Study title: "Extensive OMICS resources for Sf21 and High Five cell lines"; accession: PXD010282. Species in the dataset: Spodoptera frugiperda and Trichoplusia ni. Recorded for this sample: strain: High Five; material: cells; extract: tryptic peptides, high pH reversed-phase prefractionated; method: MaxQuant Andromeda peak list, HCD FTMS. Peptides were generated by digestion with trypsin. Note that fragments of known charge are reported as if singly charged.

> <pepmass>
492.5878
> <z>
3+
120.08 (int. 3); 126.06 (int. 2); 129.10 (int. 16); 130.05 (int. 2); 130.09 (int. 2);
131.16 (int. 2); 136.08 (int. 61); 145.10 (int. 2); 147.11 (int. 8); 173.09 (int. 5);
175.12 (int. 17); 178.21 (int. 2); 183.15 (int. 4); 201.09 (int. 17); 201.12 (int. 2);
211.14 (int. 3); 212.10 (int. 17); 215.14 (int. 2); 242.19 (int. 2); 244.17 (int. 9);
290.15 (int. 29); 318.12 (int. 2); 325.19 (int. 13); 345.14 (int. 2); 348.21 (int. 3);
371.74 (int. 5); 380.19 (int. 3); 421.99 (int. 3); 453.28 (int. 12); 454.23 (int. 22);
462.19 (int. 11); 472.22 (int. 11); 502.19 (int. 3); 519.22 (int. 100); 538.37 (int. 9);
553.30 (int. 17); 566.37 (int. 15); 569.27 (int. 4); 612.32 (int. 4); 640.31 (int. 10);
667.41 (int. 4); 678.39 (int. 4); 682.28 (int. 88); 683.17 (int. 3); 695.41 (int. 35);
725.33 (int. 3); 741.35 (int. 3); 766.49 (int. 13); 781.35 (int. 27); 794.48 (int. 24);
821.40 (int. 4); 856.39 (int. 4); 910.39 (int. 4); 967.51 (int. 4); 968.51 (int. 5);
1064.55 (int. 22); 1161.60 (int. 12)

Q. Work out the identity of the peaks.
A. 175.12 -> y1, 290.15 -> y2, 462.19 -> y4, 519.22 -> y5, 682.28 -> y6, 781.35 -> y7, 910.39 -> y8, 242.19 -> b2, 453.28 -> b4, 566.37 -> b5, 695.41 -> b6, 348.21 -> b6²⁺, 794.48 -> b7, 502.19 -> y5-NH3, 678.39 -> b6-NH3, 538.37 -> a5, 667.41 -> a6, 183.15 -> internal IP-CO, 211.14 -> internal IP, 212.10 -> internal PN, 325.19 -> internal IPN, 454.23 -> internal PNIE, 553.30 -> internal PNIEV, 136.08 -> immonium Y

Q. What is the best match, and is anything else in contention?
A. KIPNIEVYGGDDR (confidence 99%)

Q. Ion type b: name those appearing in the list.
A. b2, b4, b5, b6 and b7.

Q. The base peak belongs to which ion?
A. m/z 519.22, ion y5, the last 5 residues (GGDDR), charge 1+.

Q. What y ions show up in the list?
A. y1, y2, y4, y5, y6, y7 and y8.

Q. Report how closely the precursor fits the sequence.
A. The calculated m/z comes out at 492.5878, for an error of 0.0 ppm.